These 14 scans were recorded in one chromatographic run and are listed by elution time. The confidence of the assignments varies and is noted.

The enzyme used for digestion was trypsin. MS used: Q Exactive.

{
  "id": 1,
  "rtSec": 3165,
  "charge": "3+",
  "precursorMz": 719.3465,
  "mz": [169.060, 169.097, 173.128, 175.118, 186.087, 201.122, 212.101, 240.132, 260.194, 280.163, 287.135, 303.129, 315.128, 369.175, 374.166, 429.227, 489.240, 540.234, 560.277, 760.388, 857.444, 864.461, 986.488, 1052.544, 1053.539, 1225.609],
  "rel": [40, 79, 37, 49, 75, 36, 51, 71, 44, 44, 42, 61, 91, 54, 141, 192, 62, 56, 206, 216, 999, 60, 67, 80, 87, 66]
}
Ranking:
1. TSNAPNTSASPAAEPSLAQGER (probable)
Calculated monoisotopic mass: 2155.0142 Da
Mass error: +1.6 ppm
Explained intensity: 86%
Fragment assignments:
y1 175.118
y4 489.240
y5 560.277
y7 760.388
y8 857.444
y8 2+ 429.227
y9 986.488
y12 1225.609
b3 303.129
b4 374.166
y2-NH3 287.135
int AP 169.097
int SL-CO 173.128
int NA 186.087
int SL 201.122
int PN 212.101
int PAA 240.132
int QGE 315.128
int PAAE 369.175

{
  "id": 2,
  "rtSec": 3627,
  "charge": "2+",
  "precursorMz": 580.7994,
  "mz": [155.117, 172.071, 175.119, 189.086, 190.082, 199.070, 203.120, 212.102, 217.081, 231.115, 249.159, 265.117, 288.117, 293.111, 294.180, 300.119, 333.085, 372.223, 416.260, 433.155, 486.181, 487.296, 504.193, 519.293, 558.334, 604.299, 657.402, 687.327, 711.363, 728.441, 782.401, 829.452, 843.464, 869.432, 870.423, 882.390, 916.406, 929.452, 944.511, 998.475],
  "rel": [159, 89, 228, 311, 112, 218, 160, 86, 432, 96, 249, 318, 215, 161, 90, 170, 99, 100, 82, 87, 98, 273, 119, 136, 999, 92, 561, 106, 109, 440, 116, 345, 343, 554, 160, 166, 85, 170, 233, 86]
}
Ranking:
1. DTTDAVAAQLR (secure)
Calculated monoisotopic mass: 1159.5833 Da
Mass error: +0.8 ppm
Explained intensity: 56%
Fragment assignments:
y1 175.119
y3 416.260
y4 487.296
y5 558.334
y6 657.402
y7 728.441
y8 843.464
y9 944.511
b2 217.081
b4 433.155
b5 504.193
b2-H2O 199.070
b3-H2O 300.119
b5-H2O 486.181
a2 189.086
int TDA 288.117

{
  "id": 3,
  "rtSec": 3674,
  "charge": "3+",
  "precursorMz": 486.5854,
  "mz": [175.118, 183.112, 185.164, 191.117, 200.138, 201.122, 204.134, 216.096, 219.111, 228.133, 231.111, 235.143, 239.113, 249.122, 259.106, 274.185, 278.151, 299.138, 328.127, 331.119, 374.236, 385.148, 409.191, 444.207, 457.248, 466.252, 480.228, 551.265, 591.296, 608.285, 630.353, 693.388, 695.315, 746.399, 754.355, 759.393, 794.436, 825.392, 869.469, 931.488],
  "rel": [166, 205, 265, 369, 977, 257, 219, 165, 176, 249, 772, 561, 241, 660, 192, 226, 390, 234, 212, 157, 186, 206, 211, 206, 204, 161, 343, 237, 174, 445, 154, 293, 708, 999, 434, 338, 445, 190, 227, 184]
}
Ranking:
1. VYYTHTGYVGGLK (probable)
Calculated monoisotopic mass: 1456.7351 Da
Mass error: -0.5 ppm
Explained intensity: 16%
Fragment assignments:
y4 374.236
y7 693.388
y8 794.436
y9 931.488
y9 2+ 466.252
y9-H2O 2+ 457.248
a2 235.143

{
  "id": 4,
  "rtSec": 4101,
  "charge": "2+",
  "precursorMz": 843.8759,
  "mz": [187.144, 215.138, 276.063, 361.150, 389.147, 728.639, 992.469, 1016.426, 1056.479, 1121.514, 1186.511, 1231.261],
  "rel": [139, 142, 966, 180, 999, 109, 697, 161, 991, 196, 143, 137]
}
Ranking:
1. C[+57.0215]DILEPTTM[+15.9949]QGYSR (uncertain)
Fragment assignments:
y9 1056.479
b2 276.063
b3 389.147
a3 361.150

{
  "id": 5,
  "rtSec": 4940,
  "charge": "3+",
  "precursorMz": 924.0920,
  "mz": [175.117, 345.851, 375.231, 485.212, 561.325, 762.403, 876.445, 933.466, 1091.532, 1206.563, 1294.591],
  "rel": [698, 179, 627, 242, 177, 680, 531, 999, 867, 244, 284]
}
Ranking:
1. LPMAGQGTFSTQGNSSDGTGNGGSSVSLR (probable)
Calculated monoisotopic mass: 2769.2624 Da
Mass error: -3.0 ppm
Explained intensity: 92%
Fragment assignments:
y1 175.117
y3 375.231
y5 561.325
y8 762.403
y9 876.445
y10 933.466
y12 1091.532
y13 1206.563
int PMAGQ 485.212

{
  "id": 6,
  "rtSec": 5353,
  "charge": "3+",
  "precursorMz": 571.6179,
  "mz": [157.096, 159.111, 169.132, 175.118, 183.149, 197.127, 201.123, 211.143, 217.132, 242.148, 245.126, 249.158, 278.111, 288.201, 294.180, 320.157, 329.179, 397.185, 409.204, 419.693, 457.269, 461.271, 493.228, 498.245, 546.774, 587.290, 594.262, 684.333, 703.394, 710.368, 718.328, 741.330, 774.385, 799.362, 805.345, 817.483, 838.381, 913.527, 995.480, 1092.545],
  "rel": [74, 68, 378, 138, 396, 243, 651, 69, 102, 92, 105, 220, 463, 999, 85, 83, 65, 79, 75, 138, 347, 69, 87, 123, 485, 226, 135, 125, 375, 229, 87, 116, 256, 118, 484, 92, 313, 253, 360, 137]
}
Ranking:
1. GGYFPVPPVDSGHDIR (probable)
Calculated monoisotopic mass: 1711.8318 Da
Mass error: +0.0 ppm
Explained intensity: 37%
Fragment assignments:
y1 175.118
y2 288.201
y6 684.333
y7 799.362
y9 995.480
y9 2+ 498.245
y10 1092.545
y10 2+ 546.774
b3 278.111
y11-H2O 2+ 587.290
int PVP 294.180
int PPVD 409.204

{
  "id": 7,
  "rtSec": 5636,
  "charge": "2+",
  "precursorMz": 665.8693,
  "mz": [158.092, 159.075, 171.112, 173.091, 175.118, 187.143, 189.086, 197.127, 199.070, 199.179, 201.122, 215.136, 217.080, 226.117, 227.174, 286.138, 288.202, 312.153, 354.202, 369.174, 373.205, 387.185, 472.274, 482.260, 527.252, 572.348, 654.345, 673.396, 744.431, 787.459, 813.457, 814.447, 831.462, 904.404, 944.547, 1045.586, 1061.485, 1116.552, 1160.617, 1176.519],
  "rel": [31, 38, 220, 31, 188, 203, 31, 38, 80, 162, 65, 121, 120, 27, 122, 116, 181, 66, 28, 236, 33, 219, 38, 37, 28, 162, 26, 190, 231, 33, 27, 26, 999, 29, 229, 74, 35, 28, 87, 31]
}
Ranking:
1. GLDTISATGNILR (secure)
Calculated monoisotopic mass: 1329.7252 Da
Mass error: -0.9 ppm
Explained intensity: 92%
Fragment assignments:
y1 175.118
y2 288.202
y5 572.348
y6 673.396
y7 744.431
y8 831.462
y9 944.547
y10 1045.586
y11 1160.617
b2 171.112
b3 286.138
b4 387.185
y1-NH3 158.092
y8-H2O 813.457
b4-H2O 369.174
b5-H2O 482.260
int SA 159.075
int AT 173.091
int TI-CO 187.143
int DT-CO 189.086
int TI-H2O 197.127
int DT-H2O 199.070
int IL-CO 199.179
int IS 201.122
int TI 215.136
int DT 217.080
int IL 227.174
int TISA 373.205

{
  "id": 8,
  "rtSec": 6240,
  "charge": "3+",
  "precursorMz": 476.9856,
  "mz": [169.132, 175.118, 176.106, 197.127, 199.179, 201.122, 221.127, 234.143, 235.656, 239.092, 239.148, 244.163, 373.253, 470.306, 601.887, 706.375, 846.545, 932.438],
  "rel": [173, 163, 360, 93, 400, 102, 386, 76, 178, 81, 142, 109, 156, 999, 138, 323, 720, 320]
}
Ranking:
1. IIVRPLPGLPVVR (probable)
Calculated monoisotopic mass: 1427.9340 Da
Mass error: +0.7 ppm
Explained intensity: 61%
Fragment assignments:
y1 175.118
y3 373.253
y4 470.306
y4 2+ 235.656
y11 2+ 601.887
b8 846.545
a2 199.179
int PV-CO 169.132
int PV 197.127

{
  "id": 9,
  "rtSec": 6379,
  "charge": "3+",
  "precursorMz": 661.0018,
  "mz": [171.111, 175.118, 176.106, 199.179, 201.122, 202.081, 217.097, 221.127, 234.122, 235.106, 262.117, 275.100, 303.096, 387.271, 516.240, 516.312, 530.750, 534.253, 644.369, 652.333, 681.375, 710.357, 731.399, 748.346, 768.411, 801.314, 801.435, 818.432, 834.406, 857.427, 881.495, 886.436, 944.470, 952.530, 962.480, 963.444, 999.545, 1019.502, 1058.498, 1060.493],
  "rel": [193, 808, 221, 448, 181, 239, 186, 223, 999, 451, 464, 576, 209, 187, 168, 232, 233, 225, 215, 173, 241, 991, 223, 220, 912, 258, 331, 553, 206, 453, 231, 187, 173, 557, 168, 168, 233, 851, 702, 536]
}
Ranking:
1. FTADVVDLTGGSSSQEVLR (secure)
Calculated monoisotopic mass: 1979.9800 Da
Mass error: +1.8 ppm
Explained intensity: 35%
Fragment assignments:
y1 175.118
y3 387.271
y4 516.312
y5 644.369
y6 731.399
y7 818.432
b5 534.253
b7 748.346
b9 962.480
b10 1019.502
b5-H2O 516.240
b9-H2O 944.470
b11-H2O 1058.498
a2 221.127
int GGS 202.081

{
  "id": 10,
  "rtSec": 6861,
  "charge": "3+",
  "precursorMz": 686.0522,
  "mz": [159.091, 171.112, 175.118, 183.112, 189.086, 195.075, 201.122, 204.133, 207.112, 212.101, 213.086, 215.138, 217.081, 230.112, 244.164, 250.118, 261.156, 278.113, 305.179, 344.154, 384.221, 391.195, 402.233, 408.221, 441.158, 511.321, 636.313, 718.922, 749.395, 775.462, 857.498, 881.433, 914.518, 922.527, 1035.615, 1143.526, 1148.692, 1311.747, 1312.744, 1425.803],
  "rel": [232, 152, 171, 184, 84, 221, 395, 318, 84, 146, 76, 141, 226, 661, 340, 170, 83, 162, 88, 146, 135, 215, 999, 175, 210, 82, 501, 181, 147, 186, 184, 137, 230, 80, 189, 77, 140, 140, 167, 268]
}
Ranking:
1. TQNYLLEVDRPLVIPTGK (probable)
Calculated monoisotopic mass: 2055.1364 Da
Mass error: -0.8 ppm
Explained intensity: 37%
Fragment assignments:
y2 204.133
y3 305.179
y4 402.233
y13 2+ 718.922
y14 2+ 775.462
b2 230.112
b3 344.154
y4-H2O 384.221
b2-H2O 212.101
b2-NH3 213.086
int NYL 391.195

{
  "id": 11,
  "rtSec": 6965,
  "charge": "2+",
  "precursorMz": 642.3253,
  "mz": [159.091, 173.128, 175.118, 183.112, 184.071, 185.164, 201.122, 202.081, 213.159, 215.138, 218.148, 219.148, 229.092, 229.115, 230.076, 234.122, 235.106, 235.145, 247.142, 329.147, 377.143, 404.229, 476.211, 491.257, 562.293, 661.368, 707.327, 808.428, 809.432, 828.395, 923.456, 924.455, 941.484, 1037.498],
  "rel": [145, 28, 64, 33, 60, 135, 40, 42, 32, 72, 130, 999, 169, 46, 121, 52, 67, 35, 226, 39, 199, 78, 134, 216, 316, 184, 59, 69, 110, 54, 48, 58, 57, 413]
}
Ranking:
1. FVNDFVASWAK (secure)
Calculated monoisotopic mass: 1282.6346 Da
Mass error: +1.1 ppm
Explained intensity: 74%
Fragment assignments:
y2 218.148
y3 404.229
y4 491.257
y5 562.293
y6 661.368
y7 808.428
y8 923.456
y9 1037.498
b2 247.142
b4 476.211
y2-NH3 201.122
a2 219.148
int ND-CO 202.081
int ND 230.076
int NDF 377.143
Imm-W 159.091

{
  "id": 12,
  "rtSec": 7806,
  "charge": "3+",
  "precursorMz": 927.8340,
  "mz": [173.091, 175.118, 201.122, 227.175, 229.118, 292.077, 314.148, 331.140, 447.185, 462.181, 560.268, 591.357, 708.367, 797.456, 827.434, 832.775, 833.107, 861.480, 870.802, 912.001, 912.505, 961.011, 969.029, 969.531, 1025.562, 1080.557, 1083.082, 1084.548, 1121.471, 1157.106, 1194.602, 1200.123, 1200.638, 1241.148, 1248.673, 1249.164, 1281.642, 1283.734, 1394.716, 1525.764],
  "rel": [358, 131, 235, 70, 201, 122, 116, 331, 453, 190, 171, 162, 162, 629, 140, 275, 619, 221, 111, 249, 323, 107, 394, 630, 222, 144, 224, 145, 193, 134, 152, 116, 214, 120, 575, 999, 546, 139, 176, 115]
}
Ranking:
1. TAIPSFDINTQPISDAATIVRPANLR (probable)
Calculated monoisotopic mass: 2780.4821 Da
Mass error: -0.7 ppm
Explained intensity: 65%
Fragment assignments:
y1 175.118
y11 2+ 591.357
y15 2+ 797.456
y16 2+ 861.480
y17 2+ 912.001
y18 2+ 969.029
y19 2+ 1025.562
y20 2+ 1083.082
y22 2+ 1200.123
y23 2+ 1248.673
y23 3+ 832.775
b2 173.091
b8-H2O 827.434
int PSFD 447.185
int PSFDI 560.268
y23 3+ M+1 833.107
y17 2+ M+1 912.505
y18 2+ M+1 969.531
y23 2+ M+1 1249.164

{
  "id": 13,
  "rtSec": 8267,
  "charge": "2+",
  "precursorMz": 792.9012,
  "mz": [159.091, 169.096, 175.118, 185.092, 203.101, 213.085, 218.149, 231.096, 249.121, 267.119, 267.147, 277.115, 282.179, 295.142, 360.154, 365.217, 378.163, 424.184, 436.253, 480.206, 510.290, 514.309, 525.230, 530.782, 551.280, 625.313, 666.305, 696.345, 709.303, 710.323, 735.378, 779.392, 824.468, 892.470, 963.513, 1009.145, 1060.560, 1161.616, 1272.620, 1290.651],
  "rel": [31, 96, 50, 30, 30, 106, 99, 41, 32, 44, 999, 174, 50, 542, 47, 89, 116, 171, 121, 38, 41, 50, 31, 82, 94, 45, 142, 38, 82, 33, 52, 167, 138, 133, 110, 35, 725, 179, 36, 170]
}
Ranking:
1. FFETPALLDDAFAK (secure)
Calculated monoisotopic mass: 1583.7872 Da
Mass error: +0.4 ppm
Explained intensity: 88%
Fragment assignments:
y2 218.149
y3 365.217
y4 436.253
y5 551.280
y6 666.305
y7 779.392
y8 892.470
y9 963.513
y10 1060.560
y10 2+ 530.782
y11 1161.616
y12 1290.651
b2 295.142
b3 424.184
b4 525.230
a2 267.147
int PA 169.096
int ET-CO 203.101
int ET-H2O 213.085
int ET 231.096
int FE-CO 249.121
int FE 277.115
int PAL 282.179
int FET-H2O 360.154
int FET 378.163
int PALLD 510.290
int PALLDD 625.313

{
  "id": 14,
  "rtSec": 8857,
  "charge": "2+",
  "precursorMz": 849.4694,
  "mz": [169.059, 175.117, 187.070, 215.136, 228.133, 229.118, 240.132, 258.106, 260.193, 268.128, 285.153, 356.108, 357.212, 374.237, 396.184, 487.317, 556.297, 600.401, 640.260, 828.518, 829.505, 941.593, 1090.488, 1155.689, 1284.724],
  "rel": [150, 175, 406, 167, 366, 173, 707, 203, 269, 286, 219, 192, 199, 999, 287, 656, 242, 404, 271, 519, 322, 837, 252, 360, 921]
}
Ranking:
1. EGVQEDVIDILLNLK (secure)
Calculated monoisotopic mass: 1696.9247 Da
Mass error: -0.3 ppm
Explained intensity: 79%
Fragment assignments:
y2 260.193
y3 374.237
y4 487.317
y5 600.401
y7 828.518
y8 941.593
y10 1155.689
y11 1284.724
b2 187.070
y3-NH3 357.212
b2-H2O 169.059
b3-H2O 268.128
b4-H2O 396.184
b6-H2O 640.260
int VQ 228.133
int ID 229.118
int QE 258.106
int GVQ 285.153